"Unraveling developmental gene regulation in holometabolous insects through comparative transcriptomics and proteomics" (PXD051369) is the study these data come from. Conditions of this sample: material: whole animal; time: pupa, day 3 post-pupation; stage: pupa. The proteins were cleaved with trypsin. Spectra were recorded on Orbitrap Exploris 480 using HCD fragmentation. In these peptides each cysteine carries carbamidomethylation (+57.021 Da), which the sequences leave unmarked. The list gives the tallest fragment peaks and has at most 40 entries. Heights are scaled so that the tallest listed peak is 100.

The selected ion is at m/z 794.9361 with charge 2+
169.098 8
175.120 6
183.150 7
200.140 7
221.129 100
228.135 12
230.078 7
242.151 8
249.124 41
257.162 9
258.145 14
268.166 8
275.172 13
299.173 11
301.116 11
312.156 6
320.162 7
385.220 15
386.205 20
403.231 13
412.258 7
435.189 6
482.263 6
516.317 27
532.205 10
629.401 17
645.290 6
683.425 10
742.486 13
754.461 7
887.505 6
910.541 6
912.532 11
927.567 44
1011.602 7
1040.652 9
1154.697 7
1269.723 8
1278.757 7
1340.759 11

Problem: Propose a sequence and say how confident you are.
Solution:
- TFADNLGQLLLQQK, very strong, 99%

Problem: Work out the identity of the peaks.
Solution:
275.172 y2+
403.231 y3+
516.317 y4+
629.401 y5+
742.486 y6+
927.567 y8+
1040.652 y9+
1154.697 y10+
1269.723 y11+
1340.759 y12+
249.124 b2+
320.162 b3+
435.189 b4+
257.162 y2-H2O+
258.145 y2-NH3+
385.220 y3-H2O+
386.205 y3-NH3+
910.541 y8-NH3+
532.205 b5-NH3+
645.290 b6-NH3+
221.129 a2+
200.140 internal NL-CO
228.135 internal NL
230.078 internal DN
242.151 internal QL
299.173 internal LGQ
301.116 internal ADN
412.258 internal LGQL

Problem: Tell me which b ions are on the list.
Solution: b2, b3 and b4.